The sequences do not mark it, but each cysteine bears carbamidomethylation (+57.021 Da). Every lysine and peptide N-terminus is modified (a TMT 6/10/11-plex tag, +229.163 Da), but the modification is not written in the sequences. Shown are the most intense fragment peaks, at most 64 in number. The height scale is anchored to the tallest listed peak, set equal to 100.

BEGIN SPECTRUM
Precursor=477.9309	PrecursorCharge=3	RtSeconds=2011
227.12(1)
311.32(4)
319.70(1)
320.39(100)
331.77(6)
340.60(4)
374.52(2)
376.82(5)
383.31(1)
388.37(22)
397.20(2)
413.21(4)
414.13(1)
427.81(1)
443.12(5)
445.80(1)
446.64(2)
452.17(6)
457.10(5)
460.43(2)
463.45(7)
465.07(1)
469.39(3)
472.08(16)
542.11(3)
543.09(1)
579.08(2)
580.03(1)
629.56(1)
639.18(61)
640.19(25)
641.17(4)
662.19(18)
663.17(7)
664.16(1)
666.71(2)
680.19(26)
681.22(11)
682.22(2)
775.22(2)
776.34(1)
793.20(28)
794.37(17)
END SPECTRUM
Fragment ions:
mz,ion
320.39,y5^2
376.82,y6^2
388.37,b5-H2O^2 or a2
413.21,y3
414.13,y3 M+1
472.08,p-H2O^3
542.11,y4
579.08,b3
580.03,b3 M+1
639.18,y5
640.19,y5 M+1
662.19,b4-H2O
663.17,b4-H2O M+1
680.19,b4
681.22,b4 M+1
793.20,b5
794.37,b5 M+1
Best hit: VSYTIPETHR, 99%
Precursor mass error: -0.8 ppm
Intensity explained: 83%
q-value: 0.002
From protein: Membrane-associated phosphatidylinositol transfer protein 2 (Pitpnm2, Q6ZPQ6)
Taxon: Mus musculus
Neutral mass: 1430.771 Da
Order not fixed by the main ion series: V1-Y3, T8-R10

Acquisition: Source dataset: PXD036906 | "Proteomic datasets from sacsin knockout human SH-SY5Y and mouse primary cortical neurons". The sample analysed here came from Mus musculus. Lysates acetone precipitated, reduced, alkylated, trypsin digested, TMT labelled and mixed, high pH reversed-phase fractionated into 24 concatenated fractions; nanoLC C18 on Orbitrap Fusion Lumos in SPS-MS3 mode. The digest was prepared with trypsin. Ion dissociation was performed by CID. Fragments were measured at unit resolution, so match them within 0.5 m/z.